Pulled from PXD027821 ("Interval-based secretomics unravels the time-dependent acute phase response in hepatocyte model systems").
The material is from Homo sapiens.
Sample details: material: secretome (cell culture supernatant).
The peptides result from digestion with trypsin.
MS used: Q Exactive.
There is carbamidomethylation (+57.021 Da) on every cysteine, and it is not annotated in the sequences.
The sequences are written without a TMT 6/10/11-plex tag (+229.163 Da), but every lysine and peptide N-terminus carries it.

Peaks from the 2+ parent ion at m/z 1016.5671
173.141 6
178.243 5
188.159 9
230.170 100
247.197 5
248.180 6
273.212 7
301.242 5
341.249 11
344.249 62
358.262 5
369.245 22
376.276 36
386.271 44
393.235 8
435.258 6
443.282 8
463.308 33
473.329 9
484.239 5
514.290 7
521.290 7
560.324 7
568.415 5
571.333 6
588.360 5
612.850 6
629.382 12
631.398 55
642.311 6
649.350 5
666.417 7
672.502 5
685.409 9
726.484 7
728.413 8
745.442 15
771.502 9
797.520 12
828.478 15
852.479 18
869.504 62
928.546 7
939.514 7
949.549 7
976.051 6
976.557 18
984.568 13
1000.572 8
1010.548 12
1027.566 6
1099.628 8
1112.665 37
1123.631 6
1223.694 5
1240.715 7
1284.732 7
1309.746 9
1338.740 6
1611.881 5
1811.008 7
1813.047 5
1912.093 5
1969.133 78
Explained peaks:
mz,ion
376.28,y1
463.31,y2
631.40,y4
745.44,y5
386.27,b1
869.50,b6
1027.57,b8
514.29,b8++
358.26,y1-H2O
728.41,y5-NH3
828.48,y6-CH4SO
1099.63,y9-CH4SO
666.42,b4-NH3
852.48,b6-NH3
939.51,b7-NH3
1010.55,b8-NH3
1123.63,b9-NH3
1223.69,b10-CH4SO
568.42,a3
984.57,parent-CH4SO++
484.24,int PISAD
230.17,whole tag
Peptide candidates:
  RPISADSAIM(+15.99)NPASK, probability 0.99
PTMs: oxidation on M10 | Chemical formula: C81[13C]8H152N22[15N]2O27S | Intensity explained: 50% | Cleavages seen: 7 of 14 | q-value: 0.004 | From protein: Clathrin heavy chain 1 (CLTC, Q00610) | Residues: 64-78 | Protein's organism: Homo sapiens | Measured neutral mass: 2031.120 Da | Order not fixed by the main ion series: P2-D6, S7-A8, I9-M10, P12-A13